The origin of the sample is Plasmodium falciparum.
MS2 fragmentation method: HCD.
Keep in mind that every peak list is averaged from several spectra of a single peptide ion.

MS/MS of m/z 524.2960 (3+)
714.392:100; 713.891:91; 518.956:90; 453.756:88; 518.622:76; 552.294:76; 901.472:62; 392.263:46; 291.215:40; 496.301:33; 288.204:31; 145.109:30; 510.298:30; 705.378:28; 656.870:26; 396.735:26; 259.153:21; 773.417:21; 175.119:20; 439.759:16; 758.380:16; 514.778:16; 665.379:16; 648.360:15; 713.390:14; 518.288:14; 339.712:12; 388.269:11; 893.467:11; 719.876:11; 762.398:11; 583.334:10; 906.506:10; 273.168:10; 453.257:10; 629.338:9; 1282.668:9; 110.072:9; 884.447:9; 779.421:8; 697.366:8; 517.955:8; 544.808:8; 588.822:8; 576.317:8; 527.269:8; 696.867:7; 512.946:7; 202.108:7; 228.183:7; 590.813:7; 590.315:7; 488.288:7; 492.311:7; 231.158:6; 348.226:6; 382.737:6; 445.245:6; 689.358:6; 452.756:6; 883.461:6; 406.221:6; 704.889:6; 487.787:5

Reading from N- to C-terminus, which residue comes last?
That is lysine (K).

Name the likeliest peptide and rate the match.
- [+144.1021]-NFK[+144.1021]NNLC[+57.0215]TK[+144.1021] (prob. 99%)

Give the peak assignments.
518.956: precursor-NH3 3+ isotope
453.756: b(5) 2+
518.622: precursor-NH3 3+
552.294: y(3)
392.263: y(2)
291.215: y(1)
145.109: tag ion
510.298: b(6) 2+
656.870: y(8) 2+
396.735: b(4) 2+
259.153: b(1)
665.379: y(4)
648.360: internal FK[+144.1021]NN
518.288: precursor-H2O 3+
339.712: b(3) 2+
893.467: y(6)
762.398: y(5)-NH3
583.334: y(7) 2+
906.506: b(5)
779.421: y(5)
590.813: b(7) 2+ isotope
590.315: b(7) 2+
231.158: a(1)
445.245: b(5)-NH3 2+
406.221: b(2)

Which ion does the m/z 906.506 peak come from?
m/z 906.506 is assigned as b(5), that is, the first 5 residues (NFKNN), charge 1+.

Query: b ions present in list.
b1, b2, b3, b4, b5, b6 and b7.

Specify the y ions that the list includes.
y1, y2, y3, y4, y5, y6, y7 and y8.